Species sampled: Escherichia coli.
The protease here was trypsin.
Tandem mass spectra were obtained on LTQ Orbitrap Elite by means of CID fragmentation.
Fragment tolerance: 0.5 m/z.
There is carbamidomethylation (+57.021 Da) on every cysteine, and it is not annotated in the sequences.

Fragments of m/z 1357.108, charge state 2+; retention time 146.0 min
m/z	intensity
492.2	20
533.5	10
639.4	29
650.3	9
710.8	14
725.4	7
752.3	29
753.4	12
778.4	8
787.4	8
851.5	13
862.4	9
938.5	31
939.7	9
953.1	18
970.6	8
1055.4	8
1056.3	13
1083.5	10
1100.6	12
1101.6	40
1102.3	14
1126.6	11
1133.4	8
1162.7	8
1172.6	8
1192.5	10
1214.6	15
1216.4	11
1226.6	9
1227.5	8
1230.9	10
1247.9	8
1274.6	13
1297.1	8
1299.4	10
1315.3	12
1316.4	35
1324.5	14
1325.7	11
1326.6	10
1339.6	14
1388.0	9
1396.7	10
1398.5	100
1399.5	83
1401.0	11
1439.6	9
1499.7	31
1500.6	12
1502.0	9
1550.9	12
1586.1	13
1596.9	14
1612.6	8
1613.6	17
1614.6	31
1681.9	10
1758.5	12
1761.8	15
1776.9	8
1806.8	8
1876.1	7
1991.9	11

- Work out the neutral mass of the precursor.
  By the relation M = (m/z − 1.00728) × 2, M is 2712.201 Da.

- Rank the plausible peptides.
  FIEAM[Oxidation]DDDFNTPEAYSVLFDMAR
Chance of being right: 0.99

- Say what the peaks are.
  y4 492.2, y5 639.4, y6 752.3, y7 851.5, y8 938.5, y9 1101.6, y10 1172.6, y12 1398.5, y13 1499.7, y14 1613.6, y16 1876.1, y20 2+ 1162.7, b8 953.1, b9 1100.6, b10 1214.6, b14 1612.6, y9-H2O 1083.5, y6 isotope 753.4, y8 isotope 939.7, y12 isotope 1399.5, y13 isotope 1500.6

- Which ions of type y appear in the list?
  y4, y5, y6, y7, y8, y9, y10, y12, y13, y14, y16 and y20.